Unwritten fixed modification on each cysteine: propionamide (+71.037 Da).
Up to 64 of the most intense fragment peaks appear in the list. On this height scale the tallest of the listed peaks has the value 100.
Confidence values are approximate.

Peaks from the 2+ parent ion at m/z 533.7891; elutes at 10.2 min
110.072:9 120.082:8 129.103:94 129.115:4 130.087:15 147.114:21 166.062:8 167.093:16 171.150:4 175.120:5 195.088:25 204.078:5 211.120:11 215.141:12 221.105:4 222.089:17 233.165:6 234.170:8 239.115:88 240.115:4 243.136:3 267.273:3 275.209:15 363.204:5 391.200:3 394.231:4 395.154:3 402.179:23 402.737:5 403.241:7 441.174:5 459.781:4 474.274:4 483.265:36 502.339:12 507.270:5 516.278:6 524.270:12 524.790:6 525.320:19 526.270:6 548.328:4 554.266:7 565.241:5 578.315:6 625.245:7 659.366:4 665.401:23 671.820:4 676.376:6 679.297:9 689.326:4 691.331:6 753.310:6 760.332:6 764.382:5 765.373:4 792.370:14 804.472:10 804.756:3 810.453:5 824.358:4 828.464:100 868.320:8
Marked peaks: y1 147.114, y2 275.209, y5 502.339, y6 665.401, y7 828.464, y8++ 483.265, b2 239.115, b3 402.179, b4 565.241, b7 792.370, y1-H2O 129.103, y1-NH3 130.087, b2-H2O 221.105, a2 211.120, YGGI internal 391.200, immonium H 110.072
Best hit: THYYGGIKK (confidence 0.99)
Elemental formula: C50H75N13O13 | Bonds covered: 6 of 8 | Source protein: M18 family aminopeptidase (SAMN02745219_00808, A0A1M6D3I5) | Position in protein: 127-135 | Neutral mass: 1065.564 Da | Order taken from the database: G5-I7

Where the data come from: Species sampled: Desulfofundulus sp. TPOSR. The sample: strain: TPOSR (DSM 110707); genome: GCF_011393055.1; material: cells; treatment: lactate (20 mM) as electron donor; time: mid-exponential phase. Proteolytic enzyme: trypsin. Instrument used: Orbitrap Exploris 480. Fragmentation used: HCD.